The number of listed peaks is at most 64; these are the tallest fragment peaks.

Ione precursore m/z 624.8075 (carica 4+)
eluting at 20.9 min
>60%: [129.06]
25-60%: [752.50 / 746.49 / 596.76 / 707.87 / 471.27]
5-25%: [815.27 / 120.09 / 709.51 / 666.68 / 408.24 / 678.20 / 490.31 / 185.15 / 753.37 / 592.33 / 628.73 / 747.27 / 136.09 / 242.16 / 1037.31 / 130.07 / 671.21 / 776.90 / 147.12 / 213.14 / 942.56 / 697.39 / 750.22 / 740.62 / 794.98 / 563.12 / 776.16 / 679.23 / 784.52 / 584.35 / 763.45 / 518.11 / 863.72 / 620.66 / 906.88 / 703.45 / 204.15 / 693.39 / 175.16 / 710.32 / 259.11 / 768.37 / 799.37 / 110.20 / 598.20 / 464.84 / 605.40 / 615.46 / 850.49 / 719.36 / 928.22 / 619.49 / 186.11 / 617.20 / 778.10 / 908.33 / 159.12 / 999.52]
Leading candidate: LKEELANFHGQVAMLHDEMQR, almost certain
Mods: none | Elemental formula: C107H170N32O33S2 | Theoretical neutral mass: 2495.2049 Da | Precursor mass error: -1.6 ppm | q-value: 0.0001 | Order not fixed by the main ion series: L1-K2, E3-L5, N7-H9, G10-Q11, V12-A13, M14-L15, E18-Q20
Fragment ions: 110.20 = H immonium | 120.09 = F immonium | 175.16 = y1 | 242.16 = b2 | 408.24 = y6^2 | 563.12 = y4 | 615.46 = y10^2 | 678.20 = y5 | 707.87 = y12^2 | 719.36 = b13^2 | 746.49 = y19-H2O^3 | 752.50 = y19^3 | 815.27 = y6 | 906.88 = y15^2 | 942.56 = y16^2

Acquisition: Organisms in this study: Drosophila melanogaster and Homo sapiens. The sample: strain: S2. The digestion used trypsin. The experiment used Orbitrap Fusion as its mass spectrometer. Fragments were measured at unit resolution, so match them within 0.5 m/z.